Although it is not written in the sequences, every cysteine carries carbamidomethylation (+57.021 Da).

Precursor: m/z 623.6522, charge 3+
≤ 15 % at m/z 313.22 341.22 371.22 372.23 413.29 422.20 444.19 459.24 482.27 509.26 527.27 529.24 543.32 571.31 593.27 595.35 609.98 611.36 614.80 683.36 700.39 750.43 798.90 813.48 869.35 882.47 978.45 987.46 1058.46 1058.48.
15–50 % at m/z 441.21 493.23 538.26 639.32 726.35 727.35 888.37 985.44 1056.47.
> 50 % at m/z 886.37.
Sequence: [Carbamyl]-KTTGLVGLAVCSTPHER
Estimated confidence: uncertain
Lower-ranked matches: K[Carbamyl]TTGLVGLAVCSTPHER (outside chance)
Too few site-determining ions to place the modification firmly.
Precursor neutral mass: 1867.935 Da
Assigned peaks, taking the likeliest candidate:
ion	m/z
y3	441.21
y4	538.26
y5	639.32
y6	726.35
y7	886.37
y8	985.44
y8 2+	493.23
y9	1056.47
y15 2+	798.90
b7	700.39
b8	813.48
y7-NH3	869.35
b5-NH3	527.27
b7-NH3	683.36
internal-TGLV	371.22

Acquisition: Sample details: organism: Macaca fascicularis; material: sperm. Peptides were produced with trypsin as the protease. Recorded on timsTOF Pro.